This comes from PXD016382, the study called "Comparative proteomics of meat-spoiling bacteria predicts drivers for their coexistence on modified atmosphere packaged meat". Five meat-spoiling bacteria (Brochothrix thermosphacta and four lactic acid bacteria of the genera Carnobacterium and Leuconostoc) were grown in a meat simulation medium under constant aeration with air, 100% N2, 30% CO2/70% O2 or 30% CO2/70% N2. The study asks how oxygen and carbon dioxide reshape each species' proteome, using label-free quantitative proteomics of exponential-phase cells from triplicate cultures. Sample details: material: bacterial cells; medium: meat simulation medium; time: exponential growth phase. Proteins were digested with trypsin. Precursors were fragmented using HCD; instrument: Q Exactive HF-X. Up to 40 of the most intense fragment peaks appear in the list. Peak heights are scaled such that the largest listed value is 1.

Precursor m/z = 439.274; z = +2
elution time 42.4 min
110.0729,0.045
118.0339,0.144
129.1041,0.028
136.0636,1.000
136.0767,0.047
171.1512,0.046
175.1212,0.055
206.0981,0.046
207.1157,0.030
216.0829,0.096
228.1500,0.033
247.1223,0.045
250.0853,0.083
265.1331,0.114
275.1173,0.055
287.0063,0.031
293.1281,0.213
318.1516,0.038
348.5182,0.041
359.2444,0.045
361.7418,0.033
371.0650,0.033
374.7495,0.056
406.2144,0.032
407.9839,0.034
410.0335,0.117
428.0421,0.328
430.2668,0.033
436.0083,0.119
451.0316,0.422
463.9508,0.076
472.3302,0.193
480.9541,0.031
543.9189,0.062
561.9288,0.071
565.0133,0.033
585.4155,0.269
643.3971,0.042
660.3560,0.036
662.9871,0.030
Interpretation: [+26.0157]-EHILLAR
Est. probability: 75%
Fragment ions: 110.0729: immonium H, 175.1212: y1, 228.1500: y2-H2O, 265.1331: a2, 275.1173: b2-H2O, 293.1281: b2, 359.2444: y3, 361.7418: y6 2+, 406.2144: b3, 430.2668: p-H2O 2+, 472.3302: y4, 585.4155: y5